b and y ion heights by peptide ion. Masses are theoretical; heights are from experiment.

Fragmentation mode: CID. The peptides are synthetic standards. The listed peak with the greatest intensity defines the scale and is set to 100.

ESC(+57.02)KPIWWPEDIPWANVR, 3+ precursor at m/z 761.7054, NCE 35
274.187	1	y(2)
371.703	18	y(6)^2
388.230	2	y(3)
428.245	4	y(7)^2
459.267	5	y(4)
505.208	1	b(4)
544.255	6	b(8)^2
592.781	2	b(9)^2
598.807	83	y(10)^2
645.347	6	y(5)
657.303	4	b(10)^2
691.846	29	y(11)^2
714.816	12	b(11)^2
715.344	13	b(6)
742.399	100	y(6)
771.358	6	b(12)^2
784.886	3	y(12)^2
819.885	2	b(13)^2
855.484	7	y(7)
889.954	3	y(14)^2
901.424	11	b(7)
912.924	2	b(14)^2
948.443	3	b(15)^2
954.002	2	y(15)^2
970.510	7	y(8)
1005.464	2	b(16)^2
1034.017	1	y(16)^2
1054.999	1	b(17)^2
1087.503	29	b(8)
1099.553	5	y(9)
1196.606	19	y(10)
1541.709	4	b(12)

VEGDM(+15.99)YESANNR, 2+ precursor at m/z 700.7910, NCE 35
229.118	11	b(2)
286.140	3	b(3)
289.162	8	y(2)
401.167	12	b(4)
403.205	34	y(3)
474.242	32	y(4)
500.711	9	y(8)^2
548.202	11	b(5)
558.225	2	y(9)^2
561.274	100	y(5)
586.735	40	y(10)^2
651.257	20	y(11)^2
690.317	42	y(6)
711.265	5	b(6)
840.308	25	b(7)
853.380	53	y(7)
927.340	4	b(8)
998.377	9	b(9)
1000.415	25	y(8)
1112.420	3	b(10)
1115.442	8	y(9)
1172.464	56	y(10)
1226.463	3	b(11)
1301.506	2	y(11)

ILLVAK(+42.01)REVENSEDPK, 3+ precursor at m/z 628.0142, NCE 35
227.175	12	b(2)
244.166	16	y(2)
244.621	1	y(4)^2
340.259	8	b(3)
340.739	2	b(6)^2
359.193	2	y(3)
409.680	1	y(7)^2
418.789	2	b(7)^2
439.328	5	b(4)
459.214	1	y(8)^2
483.311	14	b(8)^2
488.235	4	y(4)
510.365	3	b(5)
532.845	21	b(9)^2
575.267	6	y(5)
597.366	10	b(10)^2
601.786	10	y(10)^2
654.388	2	b(11)^2
680.471	4	b(6)
686.839	8	y(11)^2
689.310	11	y(6)
697.904	9	b(12)^2
722.357	25	y(12)^2
762.425	4	b(13)^2
771.892	32	y(13)^2
818.353	19	y(7)
819.938	30	b(14)^2
828.434	100	y(14)^2
836.572	1	b(7)
868.465	2	b(15)^2
884.976	7	y(15)^2
917.421	3	y(8)
965.614	4	b(8)
1064.683	4	b(9)
1193.725	3	b(10)

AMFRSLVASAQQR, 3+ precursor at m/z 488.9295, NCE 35
175.119	16	y(1)
203.085	8	b(2)
216.122	4	y(3)^2
251.640	8	y(4)^2
295.156	32	y(5)^2
303.178	20	y(2)
330.675	68	y(6)^2
353.689	28	b(6)^2
380.209	20	y(7)^2
403.223	52	b(7)^2
431.236	100	y(3)
436.751	4	y(8)^2
438.742	52	b(8)^2
480.267	48	y(9)^2
482.258	60	b(9)^2
502.273	48	y(4)
506.254	8	b(4)
517.776	48	b(10)^2
581.805	24	b(11)^2
589.305	84	y(5)
631.852	60	y(11)^2
645.835	12	b(12)^2
660.342	64	y(6)
706.370	32	b(6)
759.411	12	y(7)
805.439	52	b(7)
876.476	20	b(8)

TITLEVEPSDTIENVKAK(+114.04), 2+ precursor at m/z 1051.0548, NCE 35
332.193	4	y(2)
429.271	1	b(4)
460.288	15	y(3)
558.313	4	b(5)
559.356	5	y(4)
657.382	5	b(6)
658.346	4	y(11)^2
673.399	10	y(5)
722.868	1	y(12)^2
772.402	2	y(13)^2
786.424	6	b(7)
802.442	11	y(6)
836.923	2	y(14)^2
885.462	1	b(16)^2
893.465	7	y(15)^2
915.526	5	y(7)
920.981	1	b(17)^2
943.989	6	y(16)^2
1016.573	10	y(8)
1085.536	2	b(10)
1131.600	4	y(9)
1186.584	1	b(11)
1218.632	4	y(10)
1299.668	5	b(12)
1315.685	100	y(11)
1428.710	7	b(13)
1444.728	31	y(12)
1543.796	17	y(13)
1641.822	6	b(15)
1672.839	5	y(14)
1769.917	1	b(16)
1840.954	4	b(17)

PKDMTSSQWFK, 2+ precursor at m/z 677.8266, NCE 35
226.155	15	b(2)
294.181	16	y(2)
341.182	13	b(3)
442.219	2	y(7)^2
472.222	11	b(4)
480.261	8	y(3)
507.739	2	y(8)^2
531.240	6	b(9)^2
573.270	12	b(5)
604.774	10	b(10)^2
608.319	7	y(4)
629.300	48	y(10)^2
660.302	33	b(6)
695.351	11	y(5)
747.334	4	b(7)
782.383	29	y(6)
875.393	11	b(8)
883.431	34	y(7)
1014.471	32	y(8)
1061.472	32	b(9)
1129.498	100	y(9)
1208.541	50	b(10)
1257.593	3	y(10)

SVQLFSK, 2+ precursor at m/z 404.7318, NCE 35
187.108	29	b(2)
234.145	4	y(2)
311.682	9	y(5)^2
315.166	8	b(3)
381.213	5	y(3)
428.250	3	b(4)
494.297	17	y(4)
575.319	3	b(5)
622.356	100	y(5)
662.351	2	b(6)

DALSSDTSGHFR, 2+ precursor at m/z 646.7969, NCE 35
187.071	4	b(2)
300.155	17	b(3)
322.187	18	y(2)
352.677	3	y(6)^2
387.187	15	b(4)
410.191	4	y(7)^2
453.707	16	y(8)^2
459.246	11	y(3)
474.219	3	b(5)
486.207	1	b(10)^2
497.223	49	y(9)^2
516.268	29	y(4)
553.765	64	y(10)^2
559.741	2	b(11)^2
589.246	31	b(6)
603.300	33	y(5)
690.294	6	b(7)
704.347	48	y(6)
777.326	3	b(8)
819.374	43	y(7)
834.348	2	b(9)
906.406	77	y(8)
971.406	15	b(10)
993.438	100	y(9)
1106.522	7	y(10)
1118.475	9	b(11)

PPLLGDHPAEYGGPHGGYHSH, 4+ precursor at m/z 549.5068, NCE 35
156.077	1	y(1)
243.109	2	y(2)
297.800	1	y(8)^3
365.698	9	b(7)^2
414.224	2	b(8)^2
421.281	1	b(4)
449.743	7	b(9)^2
474.707	2	y(9)^2
478.302	1	b(5)
489.213	100	y(14)^3
503.218	3	y(10)^2
513.584	8	b(15)^3
514.264	10	b(10)^2
532.592	3	b(16)^3
534.899	4	y(15)^3
584.750	7	y(11)^2
592.249	4	y(17)^3
593.329	10	b(6)
595.796	2	b(11)^2
600.253	2	y(5)
605.953	2	b(18)^3
624.306	6	b(12)^2
629.943	11	y(18)^3
649.271	8	y(12)^2
651.639	17	b(19)^3
652.817	7	b(13)^2
657.274	11	y(6)
667.638	12	y(19)^3
680.650	7	b(20)^3
684.789	10	y(13)^2
699.989	30	y(20)^3
701.344	17	b(14)^2
730.388	31	b(7)
733.316	21	y(14)^2
769.873	1	b(15)^2
794.333	1	y(7)
801.845	2	y(15)^2
887.869	1	y(17)^2
908.426	4	b(18)^2
944.411	1	y(18)^2

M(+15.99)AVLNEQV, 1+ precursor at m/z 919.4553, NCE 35
318.148	21	b(3)
375.187	6	y(3)
431.232	18	b(4)
489.230	22	y(4)
545.275	27	b(5)
602.314	63	y(5)
674.318	94	b(6)
701.383	33	y(6)
772.420	2	y(7)
802.376	100	b(7)

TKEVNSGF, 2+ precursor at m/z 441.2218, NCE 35
166.086	29	y(1)
223.108	12	y(2)
230.150	29	b(2)
286.656	3	b(5)^2
310.140	21	y(3)
358.682	4	b(7)^2
359.193	8	b(3)
424.183	100	y(4)
458.261	74	b(4)
523.251	5	y(5)
572.304	22	b(5)
652.294	74	y(6)
659.336	12	b(6)
716.357	31	b(7)
780.389	2	y(7)

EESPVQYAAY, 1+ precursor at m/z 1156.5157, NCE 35
346.124	2	b(3)
443.177	1	b(4)
542.246	2	b(5)
615.277	9	y(5)
670.304	9	b(6)
811.398	24	y(7)
833.368	30	b(7)
898.430	17	y(8)
904.405	53	b(8)
975.442	100	b(9)